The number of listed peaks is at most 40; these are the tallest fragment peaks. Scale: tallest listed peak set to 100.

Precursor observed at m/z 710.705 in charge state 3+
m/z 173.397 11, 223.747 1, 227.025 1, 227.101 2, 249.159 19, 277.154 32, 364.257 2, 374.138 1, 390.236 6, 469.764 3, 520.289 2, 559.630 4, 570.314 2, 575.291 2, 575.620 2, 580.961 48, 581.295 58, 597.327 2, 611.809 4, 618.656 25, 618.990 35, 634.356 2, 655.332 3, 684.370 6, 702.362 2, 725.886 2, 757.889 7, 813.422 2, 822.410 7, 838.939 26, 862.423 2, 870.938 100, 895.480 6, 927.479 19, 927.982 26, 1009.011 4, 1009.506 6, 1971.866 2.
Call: LYLPEM[+15.9949]TQVTPTRPNPTR
Assignment confidence: secure
Modified residues: oxidation on M6
Molecular formula: C93H152N26O29S
Theoretical neutral mass: 2129.0939 Da
Cleavages seen: 9 of 17
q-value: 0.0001
Protein: biotin carboxylase (accA1, A0A0D8FYI1)
Neutral mass: 2129.093 Da
Order taken from the database: T7-V9, P11-P16, T17-R18
Ion assignments:
227.101 int(PE)
249.159 a2
277.154 b2
374.138 int(PEM[+15.9949])
390.236 b3
469.764 y8^2
520.289 y9^2
580.961 y15^3
581.295 y15^3 isotope
618.656 y16^3
618.990 y16^3 isotope
684.370 y12^2
725.886 y13-CH4SO^2
757.889 y13^2
813.422 b14-H2O^2
822.410 y14^2
838.939 y15-CH4SO^2
862.423 y15-NH3^2
870.938 y15^2
895.480 y16-CH4SO^2
927.479 y16^2
927.982 b16^2
1009.011 y17^2
1009.506 y17^2 isotope

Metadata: The sample derives from Ferrimicrobium acidiphilum DSM 19497. Sample conditions: run type: fraction series; strain: DSM 19497; material: cells; fraction: basic reverse phase fraction 10. Cleaved with trypsin. The instrument was Orbitrap Fusion, and the fragmentation method was HCD.